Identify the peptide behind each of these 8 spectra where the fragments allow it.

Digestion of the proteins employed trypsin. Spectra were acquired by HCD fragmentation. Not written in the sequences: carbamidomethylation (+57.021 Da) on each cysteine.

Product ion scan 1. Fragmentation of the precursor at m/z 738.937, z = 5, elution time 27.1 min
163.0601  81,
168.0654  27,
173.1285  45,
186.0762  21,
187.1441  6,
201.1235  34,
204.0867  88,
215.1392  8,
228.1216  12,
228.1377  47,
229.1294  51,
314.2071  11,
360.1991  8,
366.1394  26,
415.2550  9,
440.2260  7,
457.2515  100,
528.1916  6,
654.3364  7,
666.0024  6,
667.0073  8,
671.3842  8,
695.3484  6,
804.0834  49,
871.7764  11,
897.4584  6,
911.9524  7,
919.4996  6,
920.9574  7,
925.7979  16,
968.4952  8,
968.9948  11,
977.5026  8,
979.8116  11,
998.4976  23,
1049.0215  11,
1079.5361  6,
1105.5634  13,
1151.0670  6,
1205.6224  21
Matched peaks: none
Proposed sequence: no peptide assigned

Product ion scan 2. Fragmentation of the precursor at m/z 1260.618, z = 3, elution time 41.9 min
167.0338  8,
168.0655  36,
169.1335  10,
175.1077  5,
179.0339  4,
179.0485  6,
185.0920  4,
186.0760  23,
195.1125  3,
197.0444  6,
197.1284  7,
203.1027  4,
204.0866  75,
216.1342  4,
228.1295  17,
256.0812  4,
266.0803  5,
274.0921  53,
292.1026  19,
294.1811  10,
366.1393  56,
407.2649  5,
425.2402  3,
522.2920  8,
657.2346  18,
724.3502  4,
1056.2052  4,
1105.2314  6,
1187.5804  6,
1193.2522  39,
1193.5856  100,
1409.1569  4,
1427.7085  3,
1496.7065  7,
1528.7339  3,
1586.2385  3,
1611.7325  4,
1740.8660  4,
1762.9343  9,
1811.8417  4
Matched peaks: none
Proposed sequence: unidentified

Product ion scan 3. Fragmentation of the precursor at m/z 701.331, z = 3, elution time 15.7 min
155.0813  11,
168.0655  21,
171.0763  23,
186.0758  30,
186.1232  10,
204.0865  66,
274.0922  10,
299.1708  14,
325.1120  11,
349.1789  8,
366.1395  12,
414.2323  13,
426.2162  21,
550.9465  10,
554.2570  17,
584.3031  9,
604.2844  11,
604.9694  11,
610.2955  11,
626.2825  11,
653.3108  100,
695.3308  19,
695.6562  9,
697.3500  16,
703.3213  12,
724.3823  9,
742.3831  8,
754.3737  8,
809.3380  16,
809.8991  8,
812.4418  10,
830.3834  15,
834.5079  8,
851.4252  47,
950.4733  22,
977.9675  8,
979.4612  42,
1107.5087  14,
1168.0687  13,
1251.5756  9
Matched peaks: 186.12 -> y2-18 | 299.17 -> y3-18 | 349.18 -> y7^2+ | 414.23 -> y4 | 426.22 -> y9^2+ | 584.30 -> y6 | 604.28 -> y13^2+ | 626.28 -> b14^2+ | 653.31 -> y21^3+ | 695.33 -> p-18^3+ | 695.66 -> p-17^3+ | 697.35 -> y7 | 703.32 -> b16^2+ | 754.37 -> y8 | 830.38 -> y18^2+ | 851.43 -> y9 | 979.46 -> y21^2+
Proposed sequence: GSP[+15.9949]GKP[+15.9949]GPQGPSGDPGP[+15.9949]P[+15.9949]GPP[+15.9949]GK
Confidence in the match: very low

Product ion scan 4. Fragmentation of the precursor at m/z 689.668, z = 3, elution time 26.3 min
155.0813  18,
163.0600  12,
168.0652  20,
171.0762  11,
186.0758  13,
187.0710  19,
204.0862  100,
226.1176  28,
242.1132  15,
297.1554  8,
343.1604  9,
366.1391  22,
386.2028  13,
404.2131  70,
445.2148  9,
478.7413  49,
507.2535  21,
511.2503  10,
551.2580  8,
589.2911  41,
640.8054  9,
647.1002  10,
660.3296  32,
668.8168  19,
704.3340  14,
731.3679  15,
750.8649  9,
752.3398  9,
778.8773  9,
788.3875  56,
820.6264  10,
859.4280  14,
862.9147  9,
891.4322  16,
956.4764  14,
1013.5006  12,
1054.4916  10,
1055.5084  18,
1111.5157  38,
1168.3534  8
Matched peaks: 187.07 -> b2 | 226.12 -> int GPA | 242.11 -> int P[+15.9949]GA | 297.16 -> int AGPA | 343.16 -> b4 | 478.74 -> y11^2+ | 507.25 -> y12^2+ | 511.25 -> b6 | 731.37 -> y8 | 778.88 -> y18^2+ | 788.39 -> y9 | 859.43 -> y10 | 862.91 -> y20^2+ | 891.43 -> y21^2+ | 956.48 -> y11 | 1013.50 -> y12 | 1054.49 -> b12 | 1111.52 -> b13
Proposed sequence: GEVGPAGPNGFAGPAGSAGQP[+15.9949]GAK
Confidence in the match: very low

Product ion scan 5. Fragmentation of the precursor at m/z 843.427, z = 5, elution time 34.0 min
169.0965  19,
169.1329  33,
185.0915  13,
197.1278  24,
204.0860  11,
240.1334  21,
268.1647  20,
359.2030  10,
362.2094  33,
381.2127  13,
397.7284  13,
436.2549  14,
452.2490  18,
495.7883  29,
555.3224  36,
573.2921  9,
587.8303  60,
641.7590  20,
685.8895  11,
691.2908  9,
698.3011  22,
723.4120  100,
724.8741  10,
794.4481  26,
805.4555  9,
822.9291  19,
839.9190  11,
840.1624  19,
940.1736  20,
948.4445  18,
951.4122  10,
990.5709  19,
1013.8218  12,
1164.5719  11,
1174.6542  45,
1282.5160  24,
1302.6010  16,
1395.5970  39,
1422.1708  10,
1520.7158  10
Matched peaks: 169.10 -> int PA | 169.13 -> int PV-28 | 185.09 -> int PS | 197.13 -> int PV | 240.13 -> int PAA | 268.16 -> int LPG | 359.20 -> y3 | 362.21 -> y7^2+ | 381.21 -> int PVPS | 397.73 -> y8^2+ | 436.25 -> int PVPAA | 452.25 -> int PSPVA | 495.79 -> y10^2+ | 555.32 -> y5 | 587.83 -> y12^2+ | 641.76 -> b12^2+ | 685.89 -> y14^2+ | 698.30 -> b13^2+ | 723.41 -> y7 | 794.45 -> y8 | 805.46 -> y17^2+ | 940.17 -> y29^3+ | 948.44 -> b28^3+ | 951.41 -> b9 | 990.57 -> y10 | 1013.82 -> b30^3+ | 1174.65 -> y12 | 1282.52 -> b12 | 1302.60 -> b25^2+ | 1395.60 -> b13 | 1422.17 -> b28^2+
Proposed sequence: GEGDIHENVDTDLPGSLGQSEEKPVPAAPVPSPVAPAPVPSR
Confidence in the match: high

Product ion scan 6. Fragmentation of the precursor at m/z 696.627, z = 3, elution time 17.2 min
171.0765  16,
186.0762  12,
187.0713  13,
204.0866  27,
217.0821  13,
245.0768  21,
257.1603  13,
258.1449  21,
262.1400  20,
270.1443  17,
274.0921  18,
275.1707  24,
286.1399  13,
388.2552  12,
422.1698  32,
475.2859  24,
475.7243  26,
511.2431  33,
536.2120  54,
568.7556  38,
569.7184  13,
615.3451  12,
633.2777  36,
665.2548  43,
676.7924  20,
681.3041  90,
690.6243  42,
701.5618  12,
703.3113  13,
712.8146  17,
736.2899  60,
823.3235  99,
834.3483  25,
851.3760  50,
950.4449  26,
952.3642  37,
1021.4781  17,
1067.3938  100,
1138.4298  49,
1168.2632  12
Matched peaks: 217.08 -> b2 | 262.14 -> y2 | 286.14 -> int VAD | 422.17 -> y3 | 536.21 -> y4 | 665.25 -> y5 | 676.79 -> b12^2+ | 690.62 -> p-18^3+ | 703.31 -> b13-18^2+ | 736.29 -> y6
Proposed sequence: TDFAKTCVADENAENCDK
Confidence in the match: high

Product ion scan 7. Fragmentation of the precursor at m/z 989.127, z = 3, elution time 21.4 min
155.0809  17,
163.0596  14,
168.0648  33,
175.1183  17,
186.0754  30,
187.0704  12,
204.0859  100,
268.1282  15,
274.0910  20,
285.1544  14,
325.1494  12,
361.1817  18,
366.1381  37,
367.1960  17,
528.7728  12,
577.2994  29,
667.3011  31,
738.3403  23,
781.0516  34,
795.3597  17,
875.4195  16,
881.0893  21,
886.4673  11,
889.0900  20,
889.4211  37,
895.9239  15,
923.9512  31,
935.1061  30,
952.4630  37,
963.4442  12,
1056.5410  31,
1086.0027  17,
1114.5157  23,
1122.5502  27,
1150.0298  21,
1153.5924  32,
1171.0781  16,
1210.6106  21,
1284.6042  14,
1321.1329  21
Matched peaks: 175.12 -> y1 | 285.15 -> b4 | 577.30 -> y10^2+ | 1153.59 -> y10 | 1210.61 -> y11
Proposed sequence: IGGGVGFGGLEAMN[+0.9840]SMAGFGGVGRM[+15.9949]GELYR selected as M+1
Confidence in the match: low
Could also be: IGGGVGFGGLEAMNSMAGFGGVGRM[+15.9949]GELYR selected as M+2 (very low); PCSNHHSLPSAQAQAPHAGDDDRRPSR selected as M+1 (very low)

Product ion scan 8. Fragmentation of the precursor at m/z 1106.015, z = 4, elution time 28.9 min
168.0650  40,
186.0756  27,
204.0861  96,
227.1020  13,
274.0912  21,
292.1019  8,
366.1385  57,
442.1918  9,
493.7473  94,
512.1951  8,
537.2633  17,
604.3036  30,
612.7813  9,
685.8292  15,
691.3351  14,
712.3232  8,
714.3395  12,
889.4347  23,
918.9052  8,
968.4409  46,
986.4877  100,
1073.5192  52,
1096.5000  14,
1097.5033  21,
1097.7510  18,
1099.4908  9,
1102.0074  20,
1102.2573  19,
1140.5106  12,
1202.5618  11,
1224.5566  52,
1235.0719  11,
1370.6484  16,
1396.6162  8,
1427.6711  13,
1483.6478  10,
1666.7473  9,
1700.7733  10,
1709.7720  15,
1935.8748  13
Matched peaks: 685.83 -> y12^2+ | 714.34 -> y13^2+ | 1096.50 -> b19^2+ | 1370.65 -> y12 | 1427.67 -> y13
Proposed sequence: LDLNEDMSQPLSHYFINSSHNTYLTAGQLAGNSSVEM[+15.9949]YR selected as M+2
Confidence in the match: low